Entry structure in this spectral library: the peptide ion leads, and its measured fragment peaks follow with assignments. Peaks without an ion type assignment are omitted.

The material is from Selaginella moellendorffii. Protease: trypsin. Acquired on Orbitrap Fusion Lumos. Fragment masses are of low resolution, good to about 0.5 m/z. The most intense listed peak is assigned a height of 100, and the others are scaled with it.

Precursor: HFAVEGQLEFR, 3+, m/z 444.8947
175.25, 4 = y1
282.90, 29 = y4++
292.87, 11 = b5++
321.39, 19 = b6++
322.33, 41 = y2
347.00, 11 = y5++
356.29, 5 = b3
375.46, 30 = y6++
385.47, 49 = b7++
451.33, 63 = y3
452.32, 23 = y3 iso1
455.36, 37 = b4
456.39, 13 = b4 iso1
506.59, 27 = b9++
564.49, 100 = y4
580.10, 10 = b10++
584.42, 71 = b5
585.43, 25 = b5 iso1
641.46, 16 = b6
642.41, 7 = b6 iso1
749.61, 8 = y6
750.62, 5 = y6 iso1
769.54, 76 = b7
770.51, 41 = b7 iso1
Confidence: near certain, 99%

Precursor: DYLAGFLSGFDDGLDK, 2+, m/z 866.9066
392.26, 9 = b3
432.26, 8 = y4
662.45, 14 = y6
667.45, 33 = b6
671.75, 10 = y13++
728.07, 31 = y14++
762.61, 13 = b7-H2O
780.58, 42 = b7
781.58, 14 = b7 iso1
809.67, 30 = y7
849.60, 98 = b8-H2O or y8-NH3
924.70, 9 = b9
953.54, 100 = y9
954.58, 28 = y9 iso1
1066.78, 49 = y10
1067.72, 25 = y10 iso1
1213.88, 24 = y11
1215.08, 8 = y11 iso1
1253.81, 7 = y12-NH3
1270.83, 54 = y12
1271.84, 23 = y12 iso1
1341.94, 46 = y13
1343.03, 13 = y13 iso1
Confidence: near certain, 99%

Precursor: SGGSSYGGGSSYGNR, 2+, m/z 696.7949
596.61, 60 = y5 or b7
740.48, 28 = y7
797.61, 29 = y8 or b10
854.47, 100 = y9
855.57, 27 = y9 iso1
1017.68, 23 = y10
Confidence: very likely, 95%

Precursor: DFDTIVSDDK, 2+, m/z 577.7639
235.21, 7 = a2
446.37, 12 = y4-H2O
461.28, 6 = b4-H2O
464.33, 18 = y4
563.42, 26 = y5
564.37, 11 = y5 iso1
569.05, 100 = precursor-H2O++
592.42, 6 = b5
676.55, 11 = y6
691.54, 22 = b6
692.52, 7 = b6 iso1
777.59, 16 = y7
892.64, 32 = y8
Confidence: near certain, 99%

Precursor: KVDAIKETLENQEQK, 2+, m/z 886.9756
527.41, 12 = b5
646.53, 13 = y5
655.86, 11 = b6
766.62, 11 = b7-H2O
775.67, 17 = y6
868.66, 100 = b8-NH3
869.61, 55 = b8-NH3 iso1
989.73, 15 = y8
1100.88, 7 = y9-H2O
1118.83, 29 = y9
1119.89, 17 = y9 iso1
1128.01, 23 = b10
1229.98, 7 = y10-NH3
1246.89, 40 = y10
1247.98, 12 = y10 iso1
1359.99, 10 = y11
1431.13, 20 = y12
1499.15, 15 = b13
Confidence: near certain, 99%